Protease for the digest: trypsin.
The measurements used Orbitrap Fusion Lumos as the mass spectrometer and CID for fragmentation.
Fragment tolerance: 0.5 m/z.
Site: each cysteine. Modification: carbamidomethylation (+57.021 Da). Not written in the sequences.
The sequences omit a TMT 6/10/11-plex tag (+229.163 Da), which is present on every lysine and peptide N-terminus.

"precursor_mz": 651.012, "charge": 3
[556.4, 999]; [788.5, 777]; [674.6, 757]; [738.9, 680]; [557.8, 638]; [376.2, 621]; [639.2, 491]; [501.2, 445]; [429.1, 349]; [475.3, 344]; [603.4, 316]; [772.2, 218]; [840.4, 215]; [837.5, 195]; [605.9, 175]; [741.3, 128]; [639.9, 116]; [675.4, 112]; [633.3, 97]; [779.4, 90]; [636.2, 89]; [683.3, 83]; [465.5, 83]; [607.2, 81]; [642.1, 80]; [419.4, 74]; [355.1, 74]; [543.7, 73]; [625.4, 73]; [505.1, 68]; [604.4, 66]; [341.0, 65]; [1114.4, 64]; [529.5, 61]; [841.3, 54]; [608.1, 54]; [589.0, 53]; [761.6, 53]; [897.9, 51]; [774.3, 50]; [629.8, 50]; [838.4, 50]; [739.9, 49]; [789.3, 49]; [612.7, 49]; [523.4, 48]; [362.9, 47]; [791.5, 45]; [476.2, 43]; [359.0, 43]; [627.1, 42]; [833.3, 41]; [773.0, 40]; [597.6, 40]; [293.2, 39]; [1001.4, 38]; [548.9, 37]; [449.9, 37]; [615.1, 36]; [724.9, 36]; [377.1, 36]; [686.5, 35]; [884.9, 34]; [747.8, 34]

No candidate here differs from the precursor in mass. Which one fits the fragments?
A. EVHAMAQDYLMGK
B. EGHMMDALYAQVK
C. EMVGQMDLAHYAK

Option B: EGHMMDALYAQVK. Ion matches (b and y): 6 for A, 15 for B and 7 for C.

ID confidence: 0.99
Fragment matches: b12²⁺ = 788.5; b10²⁺ or y4 = 674.6; b11²⁺ = 738.9; b8²⁺ = 557.8; y1 = 376.2; b9²⁺ = 639.2; b7²⁺ = 501.2; y2 = 475.3; y3 = 603.4; y5 = 837.5; b12-H2O²⁺ = 779.4; b6²⁺ = 465.5; y3 M+1 = 604.4; y5 M+1 = 838.4; y2 M+1 = 476.2; b7 = 1001.4; y1 M+1 = 377.1